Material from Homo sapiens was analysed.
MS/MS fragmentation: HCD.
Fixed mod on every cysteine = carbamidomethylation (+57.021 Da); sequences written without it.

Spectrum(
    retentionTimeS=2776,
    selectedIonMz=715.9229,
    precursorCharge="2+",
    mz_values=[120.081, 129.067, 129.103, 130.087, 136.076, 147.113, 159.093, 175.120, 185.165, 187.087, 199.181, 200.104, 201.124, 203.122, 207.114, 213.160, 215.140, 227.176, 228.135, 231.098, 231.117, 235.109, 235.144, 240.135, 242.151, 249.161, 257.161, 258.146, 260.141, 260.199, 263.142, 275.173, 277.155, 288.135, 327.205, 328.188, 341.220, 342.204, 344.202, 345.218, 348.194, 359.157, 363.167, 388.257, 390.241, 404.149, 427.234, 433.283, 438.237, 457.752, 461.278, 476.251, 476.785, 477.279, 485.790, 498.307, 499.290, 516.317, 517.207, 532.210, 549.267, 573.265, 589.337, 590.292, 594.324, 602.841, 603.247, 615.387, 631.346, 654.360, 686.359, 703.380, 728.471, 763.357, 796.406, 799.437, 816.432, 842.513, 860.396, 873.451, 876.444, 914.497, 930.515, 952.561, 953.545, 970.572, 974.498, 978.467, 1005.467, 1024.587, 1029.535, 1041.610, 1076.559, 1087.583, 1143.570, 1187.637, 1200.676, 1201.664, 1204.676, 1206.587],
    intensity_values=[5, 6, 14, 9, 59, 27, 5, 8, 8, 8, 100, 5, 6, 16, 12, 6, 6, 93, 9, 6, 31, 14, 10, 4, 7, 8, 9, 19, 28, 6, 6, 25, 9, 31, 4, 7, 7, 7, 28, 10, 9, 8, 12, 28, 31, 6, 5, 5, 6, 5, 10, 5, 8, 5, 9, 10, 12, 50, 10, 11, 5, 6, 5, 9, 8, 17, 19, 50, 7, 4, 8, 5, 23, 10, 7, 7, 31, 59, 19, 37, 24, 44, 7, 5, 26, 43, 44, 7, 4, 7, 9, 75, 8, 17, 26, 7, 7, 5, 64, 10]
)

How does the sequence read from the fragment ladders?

Charge 2+ and m/z 715.9229 put the neutral mass of the precursor at 1429.831 Da.

Here is the y series, read from the C-terminus and starting from water plus a proton (19.018):
y1 147.113: +128.095 = K
y2 275.173: +128.060 = Q
y3 388.257: +113.084 = L/I
y4 516.317: +128.060 = Q
y5 615.387: +99.070 = V
y6 728.471: +113.084 = L/I
y7 842.513: +114.042 = N
y8 970.572: +128.059 = Q
y9 1041.610: +71.038 = A
y10 1204.676: +163.066 = Y
Last y ion to MH+: 226.16 = a gap consistent with L/I + L/I

The b series goes from the N-terminus, and its starting value is a proton (1.007):
b2 227.176: +226.169 = a gap consistent with L/I + L/I
b3 390.241: +163.065 = Y
b4 461.278: +71.037 = A
b5 589.337: +128.059 = Q
b6 703.380: +114.043 = N

What the steps support is [gap 226.169]YAQNLVQLQK; they leave the rest open. L is written for L/I.

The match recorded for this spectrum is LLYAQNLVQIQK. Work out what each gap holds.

- LL: calculated 226.168, observed 226.169
Peptide mass: 1429.829 Da (calculated).

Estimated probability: 0.99
Marked peaks:
- 199.181: a2
- 227.176: b2
- 1041.610: y9
- 1204.676: y10
- 842.513: y7
- 136.076: imm. Y
- 516.317: y4
- 615.387: y5
- 970.572: y8
- 390.241: b3
- 388.257: y3
- 147.113: y1
- 953.545: y8-NH3
- 275.173: y2
- 728.471: y6
- 258.146: y2-NH3
- 602.841: y10 2+
- 235.109: int. YA
- 129.103: y1-H2O
- 499.290: y4-NH3
- 363.167: int. YAQ
- 207.114: int. YA-CO
- 498.307: y4-H2O
- 461.278: b4
- 257.161: y2-H2O
- 485.790: y8 2+
- 348.194: int. LYA
- 130.087: y1-NH3
- 277.155: int. LY
- 228.135: int. NL
- 249.161: int. LY-CO
- 594.324: y10-NH3 2+
- 185.165: int. LV-CO
- 686.359: b6-NH3
- 341.220: int. LVQ
- 799.437: b7-NH3
- 1187.637: y10-NH3
- 1024.587: y9-NH3
- 242.151: int. QI
- 213.160: int. LV
- 477.279: y8-NH3 2+
- 703.380: b6
- 476.251: int. LYAQ
- 433.283: a4
- 427.234: int. AQNL
- 589.337: b5
- 200.104: int. AQ
- 327.205: int. NLV